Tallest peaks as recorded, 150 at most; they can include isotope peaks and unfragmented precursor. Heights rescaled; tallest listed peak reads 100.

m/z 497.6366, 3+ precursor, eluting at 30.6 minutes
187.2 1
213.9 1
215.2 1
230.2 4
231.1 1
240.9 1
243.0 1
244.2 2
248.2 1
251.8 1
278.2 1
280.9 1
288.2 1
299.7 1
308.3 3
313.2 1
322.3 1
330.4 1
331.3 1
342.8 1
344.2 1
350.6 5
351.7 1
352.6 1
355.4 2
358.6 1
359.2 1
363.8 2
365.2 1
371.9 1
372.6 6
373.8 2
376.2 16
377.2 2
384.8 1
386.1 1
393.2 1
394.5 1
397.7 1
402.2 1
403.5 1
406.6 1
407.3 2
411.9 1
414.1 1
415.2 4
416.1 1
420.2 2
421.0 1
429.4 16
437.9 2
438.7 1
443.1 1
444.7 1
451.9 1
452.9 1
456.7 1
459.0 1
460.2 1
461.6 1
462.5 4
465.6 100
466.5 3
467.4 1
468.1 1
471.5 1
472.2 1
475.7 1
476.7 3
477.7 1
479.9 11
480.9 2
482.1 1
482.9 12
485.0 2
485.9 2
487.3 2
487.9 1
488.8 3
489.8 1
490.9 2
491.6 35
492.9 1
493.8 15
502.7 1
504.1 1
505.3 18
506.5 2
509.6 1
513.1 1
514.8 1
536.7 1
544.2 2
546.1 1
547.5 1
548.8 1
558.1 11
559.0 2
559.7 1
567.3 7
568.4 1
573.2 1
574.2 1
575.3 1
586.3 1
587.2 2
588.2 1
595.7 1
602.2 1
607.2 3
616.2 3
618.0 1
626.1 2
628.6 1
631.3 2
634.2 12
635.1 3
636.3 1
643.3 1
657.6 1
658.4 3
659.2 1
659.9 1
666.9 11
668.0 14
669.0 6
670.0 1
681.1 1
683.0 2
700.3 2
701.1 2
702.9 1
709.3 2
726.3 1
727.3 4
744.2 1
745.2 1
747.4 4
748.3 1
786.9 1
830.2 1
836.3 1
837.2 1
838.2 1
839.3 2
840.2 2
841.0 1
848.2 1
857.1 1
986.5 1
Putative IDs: {"[TMT6plex]-RGSLTLEEK[TMT6plex]": 0.99}
Modified residues: a TMT 6/10/11-plex tag on the N-terminus and a TMT 6/10/11-plex tag on K9 | Theoretical neutral mass: 1489.8870 Da | Precursor mass error: +0.7 ppm | Bonds covered: 4 of 8 | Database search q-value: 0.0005 | Protein's organism: Mus musculus | Residues whose order the peaks leave open: R1-T5
Ion assignments:
376.2	y1
505.3	y2
634.2	y3
747.4	y4
372.6	b5++
429.4	b6++
493.8	b7++
558.1	b8++
487.3	y2-H2O
616.2	y3-H2O
415.2	a2
491.6	precursor-H2O+++
377.2	y1 M+1
635.1	y3 M+1
748.3	y4 M+1

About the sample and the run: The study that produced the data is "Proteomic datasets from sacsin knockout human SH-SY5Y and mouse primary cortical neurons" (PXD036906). Organism: Mus musculus. Proteins were cut into peptides with trypsin. Precursors were fragmented using CID. The fragment scans are low resolution (about ±0.5 m/z).